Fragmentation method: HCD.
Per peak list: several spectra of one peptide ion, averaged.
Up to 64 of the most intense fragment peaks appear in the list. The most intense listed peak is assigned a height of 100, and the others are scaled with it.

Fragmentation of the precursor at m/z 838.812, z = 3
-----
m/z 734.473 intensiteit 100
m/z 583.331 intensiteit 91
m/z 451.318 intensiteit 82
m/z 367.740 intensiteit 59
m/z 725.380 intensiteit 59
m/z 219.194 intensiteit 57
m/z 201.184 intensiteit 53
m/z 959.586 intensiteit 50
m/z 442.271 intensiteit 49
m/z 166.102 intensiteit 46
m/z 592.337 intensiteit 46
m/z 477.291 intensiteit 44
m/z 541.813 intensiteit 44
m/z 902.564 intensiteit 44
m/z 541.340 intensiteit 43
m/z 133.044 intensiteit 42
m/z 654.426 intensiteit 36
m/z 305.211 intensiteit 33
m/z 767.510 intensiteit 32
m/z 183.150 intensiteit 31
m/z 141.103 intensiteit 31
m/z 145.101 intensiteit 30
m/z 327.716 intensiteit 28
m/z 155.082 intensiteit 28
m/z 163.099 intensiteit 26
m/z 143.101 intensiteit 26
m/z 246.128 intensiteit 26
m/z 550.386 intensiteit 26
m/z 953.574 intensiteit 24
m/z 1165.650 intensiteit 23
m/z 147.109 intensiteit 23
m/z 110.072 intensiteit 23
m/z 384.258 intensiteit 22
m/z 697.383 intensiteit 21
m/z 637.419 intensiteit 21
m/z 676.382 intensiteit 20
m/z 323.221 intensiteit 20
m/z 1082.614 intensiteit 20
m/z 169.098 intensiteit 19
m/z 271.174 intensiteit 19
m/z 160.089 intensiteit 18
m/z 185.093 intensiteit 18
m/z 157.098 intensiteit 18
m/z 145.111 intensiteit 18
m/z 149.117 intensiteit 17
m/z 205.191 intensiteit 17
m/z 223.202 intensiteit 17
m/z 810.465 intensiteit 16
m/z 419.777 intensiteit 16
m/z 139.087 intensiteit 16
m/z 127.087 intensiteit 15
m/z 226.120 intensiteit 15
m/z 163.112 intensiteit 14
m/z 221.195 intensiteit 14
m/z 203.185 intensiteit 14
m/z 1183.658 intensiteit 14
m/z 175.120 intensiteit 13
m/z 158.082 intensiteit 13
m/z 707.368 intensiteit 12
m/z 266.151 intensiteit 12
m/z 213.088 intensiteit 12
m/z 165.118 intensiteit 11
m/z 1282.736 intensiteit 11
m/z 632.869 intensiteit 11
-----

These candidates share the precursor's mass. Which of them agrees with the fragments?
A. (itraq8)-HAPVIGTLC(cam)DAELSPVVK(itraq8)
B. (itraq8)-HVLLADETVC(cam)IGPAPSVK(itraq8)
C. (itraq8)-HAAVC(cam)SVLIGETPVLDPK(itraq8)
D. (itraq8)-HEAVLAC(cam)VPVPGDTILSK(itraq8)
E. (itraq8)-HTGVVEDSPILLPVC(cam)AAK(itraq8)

B ((itraq8)-HVLLADETVC(cam)IGPAPSVK(itraq8)). A count of matched b and y ions gives 3 for A, 22 for B, 2 for C, 2 for D and 2 for E.

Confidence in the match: 0.99
Marked peaks: 451.32 y_1, 550.39 y_2, 637.42 y_3, 734.47 y_4, 367.74 y_4++, 902.56 y_6, 959.59 y_7, 442.27 b_1, 541.34 b_2, 271.17 b_2++, 654.43 b_3, 327.72 b_3++, 767.51 b_4, 384.26 b_4++, 419.78 b_5++, 953.57 b_6, 477.29 b_6++, 1082.61 b_7, 541.81 b_7++, 1183.66 b_8, 592.34 b_8++, 1282.74 b_9, 1165.65 b_8-H2O, 583.33 b_8-H2O++, 632.87 b_9-H2O++, 127.09 int. GP-CO, 141.10 int. PA-CO, 155.08 int. GP, 157.10 int. PS-CO, 169.10 int. PA, 185.09 int. PS, 226.12 int. GPA, 266.15 int. PAP, 110.07 imm(H), 133.04 imm(C(cam)), 305.21 whole tag